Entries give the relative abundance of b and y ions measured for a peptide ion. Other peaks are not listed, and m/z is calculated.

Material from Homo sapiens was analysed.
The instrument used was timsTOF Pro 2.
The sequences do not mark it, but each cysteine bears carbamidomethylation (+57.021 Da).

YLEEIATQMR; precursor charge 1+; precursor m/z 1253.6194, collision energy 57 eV
434.2180 49 y3
535.2657 75 y4
606.3028 51 y5
719.3869 20 y6
820.4087 100 b7
848.4294 45 y7

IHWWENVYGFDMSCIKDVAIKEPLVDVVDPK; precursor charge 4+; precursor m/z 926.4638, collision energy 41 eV
244.1656 49 y2
251.1503 79 b2
359.1925 89 y3
433.7008 11 b6^2+
437.2296 48 b3
458.2609 36 y4
483.2350 47 b7^2+
491.2844 100 y9^2+
555.8057 11 y10^2+
557.3293 54 y5
564.7667 12 b8^2+
619.8531 35 y11^2+
623.3089 87 b4
672.3563 44 y6
676.3952 12 y12^2+
711.9138 33 y13^2+
752.3515 33 b5
761.4480 64 y14^2+
771.4247 31 y7
866.3944 11 b6
883.0089 68 y16^2+
884.5088 25 y8
965.4628 12 b7
981.5615 64 y9
1019.5663 41 y18^2+
1110.6041 11 y10
1128.5261 12 b8
1128.6025 24 y20^2+
1176.5325 25 b19^2+
1185.5476 43 b9
1186.1160 62 y21^2+
1233.0745 27 b20^2+
1238.6991 11 y11
1288.1610 76 y23^2+
1332.6160 66 b10
1351.7832 33 y12
1361.6433 23 b22^2+
1369.6926 73 y24^2+
1447.6429 12 b11

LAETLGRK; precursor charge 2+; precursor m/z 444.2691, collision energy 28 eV
360.2354 100 y3
473.3195 49 y4
574.3671 69 y5
703.4097 59 y6
774.4468 86 y7

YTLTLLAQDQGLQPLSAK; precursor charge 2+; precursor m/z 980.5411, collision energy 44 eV
305.1819 50 y3
479.2500 100 b4
515.3188 79 y5
592.3341 61 b5
643.3774 28 y6
776.4553 61 b7
1056.5684 30 y10
1184.6270 16 y11
1255.6641 90 y12
1368.7482 49 y13

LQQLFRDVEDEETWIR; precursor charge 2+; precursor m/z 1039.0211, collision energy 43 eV
242.1499 92 b2
370.2085 100 b3
575.3300 30 y4
704.3726 62 y5
833.4152 55 y6
901.4890 25 b7
1244.6270 25 b10
1603.7599 62 b13